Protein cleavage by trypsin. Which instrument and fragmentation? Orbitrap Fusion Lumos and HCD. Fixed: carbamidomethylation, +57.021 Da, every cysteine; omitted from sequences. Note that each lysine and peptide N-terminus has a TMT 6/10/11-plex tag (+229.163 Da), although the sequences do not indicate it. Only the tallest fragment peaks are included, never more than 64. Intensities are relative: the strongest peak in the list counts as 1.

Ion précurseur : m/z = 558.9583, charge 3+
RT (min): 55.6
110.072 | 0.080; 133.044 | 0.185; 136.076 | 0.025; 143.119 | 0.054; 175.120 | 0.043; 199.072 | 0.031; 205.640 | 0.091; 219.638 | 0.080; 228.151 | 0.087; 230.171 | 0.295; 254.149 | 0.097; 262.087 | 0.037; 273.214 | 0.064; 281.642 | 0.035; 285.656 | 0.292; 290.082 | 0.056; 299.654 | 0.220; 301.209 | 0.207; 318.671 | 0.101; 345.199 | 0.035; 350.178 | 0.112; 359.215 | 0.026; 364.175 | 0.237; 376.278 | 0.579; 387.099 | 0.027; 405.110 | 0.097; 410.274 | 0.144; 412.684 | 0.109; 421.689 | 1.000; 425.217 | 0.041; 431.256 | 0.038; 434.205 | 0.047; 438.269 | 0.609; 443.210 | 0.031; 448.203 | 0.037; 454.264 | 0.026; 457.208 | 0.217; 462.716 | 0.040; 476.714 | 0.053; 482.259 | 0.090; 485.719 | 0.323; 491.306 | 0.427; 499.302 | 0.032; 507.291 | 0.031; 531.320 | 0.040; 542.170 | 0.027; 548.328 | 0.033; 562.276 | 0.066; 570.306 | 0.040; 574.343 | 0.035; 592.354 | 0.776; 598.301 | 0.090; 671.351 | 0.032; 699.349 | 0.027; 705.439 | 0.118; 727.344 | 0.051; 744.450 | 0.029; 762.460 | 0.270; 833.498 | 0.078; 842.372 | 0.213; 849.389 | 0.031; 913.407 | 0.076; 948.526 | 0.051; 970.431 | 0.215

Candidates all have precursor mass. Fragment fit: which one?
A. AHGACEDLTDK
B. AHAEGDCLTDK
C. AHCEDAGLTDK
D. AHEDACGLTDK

Choose C, AHCEDAGLTDK. A count of matched b and y ions gives 9 for A, 9 for B, 20 for C and 12 for D.

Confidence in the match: 99%
Fragment ions:
376.278	y1
491.306	y2
592.354	y3
705.439	y4
762.460	y5
833.498	y6
948.526	y7
301.209	b1
438.269	b2
219.638	b2²⁺
598.301	b3
299.654	b3²⁺
727.344	b4
364.175	b4²⁺
842.372	b5
421.689	b5²⁺
913.407	b6
457.208	b6²⁺
970.431	b7
485.719	b7²⁺
574.343	y3-H2O
744.450	y5-H2O
412.684	b5-H2O²⁺
448.203	b6-H2O²⁺
476.714	b7-H2O²⁺
273.214	a1
410.274	a2
570.306	a3
699.349	a4
262.087	internal CE-CO
290.082	internal CE
387.099	internal CED-H2O
405.110	internal CED
542.170	internal HCED
110.072	immonium H
133.044	immonium C(cam)
230.171	whole tag